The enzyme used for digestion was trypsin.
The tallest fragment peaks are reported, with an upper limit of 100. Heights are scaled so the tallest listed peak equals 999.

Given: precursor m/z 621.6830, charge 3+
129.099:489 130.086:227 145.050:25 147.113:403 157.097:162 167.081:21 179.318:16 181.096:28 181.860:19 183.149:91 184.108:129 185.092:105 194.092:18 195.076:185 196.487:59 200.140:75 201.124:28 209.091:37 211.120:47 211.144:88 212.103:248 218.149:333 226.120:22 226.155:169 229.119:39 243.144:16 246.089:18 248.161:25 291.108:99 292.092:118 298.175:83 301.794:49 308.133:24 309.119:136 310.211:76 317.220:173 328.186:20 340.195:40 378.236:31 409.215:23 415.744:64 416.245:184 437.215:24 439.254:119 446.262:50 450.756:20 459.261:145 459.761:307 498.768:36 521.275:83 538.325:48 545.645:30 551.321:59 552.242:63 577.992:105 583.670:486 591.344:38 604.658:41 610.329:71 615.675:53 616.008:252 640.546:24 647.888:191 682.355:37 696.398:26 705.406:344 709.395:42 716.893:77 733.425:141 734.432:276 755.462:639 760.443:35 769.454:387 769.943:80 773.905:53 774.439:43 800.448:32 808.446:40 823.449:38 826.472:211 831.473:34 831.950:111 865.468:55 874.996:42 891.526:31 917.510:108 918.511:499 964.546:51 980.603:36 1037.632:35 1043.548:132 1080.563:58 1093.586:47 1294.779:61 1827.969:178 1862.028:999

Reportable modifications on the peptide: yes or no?
None.

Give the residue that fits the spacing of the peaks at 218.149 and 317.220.
Gap 99.071: valine (V), residue mass 99.068.

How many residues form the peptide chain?
It has 18 residues.

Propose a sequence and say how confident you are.
#1 NPNKDLGSGPKPLVEVAK, 99%

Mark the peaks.
mz,ion
147.113,y1 +K
218.149,y2 +A
317.220,y3 +V
446.262,y4 +E
755.462,y7 +PLV
378.236,y7(2+)
980.603,y9 +PK
1037.632,y10 +G
591.344,y12(2+) +GS
1294.779,y13 +L
647.888,y13(2+)
705.406,y14(2+) +D
769.454,y15(2+) +K
826.472,y16(2+) +N
551.321,y16(3+)
874.996,y17(2+) +P
583.670,y17(3+)
212.103,b2 +NP
682.355,b6
709.395,b14(2+)
773.905,b15(2+) +E
823.449,b16(2+) +V
130.086,y1-NH3
200.140,y2-H2O
201.124,y2-NH3
696.398,y14-H2O(2+)
760.443,y15-H2O(2+)
194.092,b2-H2O
195.076,b2-NH3
308.133,b3-H2O
309.119,b3-NH3
437.215,b4-NH3
552.242,b5-NH3
184.108,a2
615.675,parent-H2O(3+)
616.008,parent-NH3(3+)
183.149,int(PL-CO)
211.144,int(PL)
226.155,int(PK)
229.119,int(DL)
243.144,int(NK)
310.211,int(PLV)
328.186,int(VEV)
340.195,int(PNK)
439.254,int(PLVE)
538.325,int(PLVEV)